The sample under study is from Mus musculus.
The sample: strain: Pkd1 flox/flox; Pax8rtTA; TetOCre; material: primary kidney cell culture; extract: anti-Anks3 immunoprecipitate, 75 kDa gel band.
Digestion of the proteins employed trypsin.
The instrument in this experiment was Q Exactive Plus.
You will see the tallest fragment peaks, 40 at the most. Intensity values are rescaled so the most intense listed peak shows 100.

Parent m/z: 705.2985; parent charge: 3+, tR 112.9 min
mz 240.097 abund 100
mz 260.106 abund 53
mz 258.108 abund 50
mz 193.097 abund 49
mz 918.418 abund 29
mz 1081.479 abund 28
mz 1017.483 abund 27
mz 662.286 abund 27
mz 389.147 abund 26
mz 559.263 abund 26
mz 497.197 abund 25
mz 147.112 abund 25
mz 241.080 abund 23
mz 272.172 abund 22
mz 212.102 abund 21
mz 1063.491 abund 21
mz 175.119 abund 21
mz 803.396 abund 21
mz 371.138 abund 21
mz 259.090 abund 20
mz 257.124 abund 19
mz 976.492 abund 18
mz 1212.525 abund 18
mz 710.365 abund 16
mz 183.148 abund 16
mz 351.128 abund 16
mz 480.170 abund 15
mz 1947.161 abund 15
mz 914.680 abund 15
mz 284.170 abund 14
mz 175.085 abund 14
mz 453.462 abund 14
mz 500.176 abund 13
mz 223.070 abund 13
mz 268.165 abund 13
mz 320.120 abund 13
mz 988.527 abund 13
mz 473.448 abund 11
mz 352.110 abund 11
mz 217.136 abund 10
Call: EQQEMQQMYDMIM(+15.99)QHK (0.98)
Modified residues: oxidation on M13
Elemental formula: C86H136N24O30S4
Mass error: -0.0 ppm
Species: Mus musculus
Neutral mass: 2112.874 Da
Interpreted peaks:
240.097: b2-H2O
260.106: MQ internal
258.108: b2
918.418: y7
1081.479: y8
1017.483: y8-CH4SO
662.286: y10-NH3++
389.147: QEM internal
559.263: y4
497.197: b4-H2O
147.112: y1
241.080: b2-NH3
803.396: y6
371.138: QEM-H2O internal
257.124: QQ internal
1212.525: y9
284.170: y2